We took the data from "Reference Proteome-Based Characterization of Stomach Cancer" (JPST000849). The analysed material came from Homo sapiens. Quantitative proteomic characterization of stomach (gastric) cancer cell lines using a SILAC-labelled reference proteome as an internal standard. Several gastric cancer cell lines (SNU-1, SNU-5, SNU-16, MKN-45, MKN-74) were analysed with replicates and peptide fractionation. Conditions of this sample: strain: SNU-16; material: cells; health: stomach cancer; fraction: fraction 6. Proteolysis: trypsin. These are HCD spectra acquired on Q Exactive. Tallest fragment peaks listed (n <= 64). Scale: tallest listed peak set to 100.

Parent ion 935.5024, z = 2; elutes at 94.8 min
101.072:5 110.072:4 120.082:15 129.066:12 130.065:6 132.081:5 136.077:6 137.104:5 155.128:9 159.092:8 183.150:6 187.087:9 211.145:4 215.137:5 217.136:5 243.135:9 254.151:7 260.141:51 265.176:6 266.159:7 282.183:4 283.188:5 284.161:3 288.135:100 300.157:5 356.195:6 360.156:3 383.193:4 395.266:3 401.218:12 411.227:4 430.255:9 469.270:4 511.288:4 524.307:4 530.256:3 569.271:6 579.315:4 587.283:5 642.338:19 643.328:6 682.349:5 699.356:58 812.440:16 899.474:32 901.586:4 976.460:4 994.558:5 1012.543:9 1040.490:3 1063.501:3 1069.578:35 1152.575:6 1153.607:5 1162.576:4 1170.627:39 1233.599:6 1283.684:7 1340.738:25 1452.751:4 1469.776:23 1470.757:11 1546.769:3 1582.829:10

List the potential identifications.
TWIEGLTGLSIGPDFQK[Label:13C(6)15N(2)], probability 99%

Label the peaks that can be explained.
101.072: imm. Q
120.082: imm. F
155.128: y1
159.092: imm. W
215.137: internal LT
243.135: internal IE
260.141: a2
265.176: y2-18
266.159: y2-17
283.188: y2
288.135: b2
300.157: internal IEG
360.156: internal PDF
383.193: internal IGPD
401.218: b3
430.255: y3
530.256: b4
569.271: b5-18
587.283: b5
642.338: y5
682.349: b6-18
699.356: y6
812.440: y7
899.474: y8
994.558: y9-18
1012.543: y9
1069.578: y10
1170.627: y11
1340.738: y13
1452.751: y14-17
1469.776: y14

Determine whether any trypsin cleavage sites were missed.
No missed cleavages.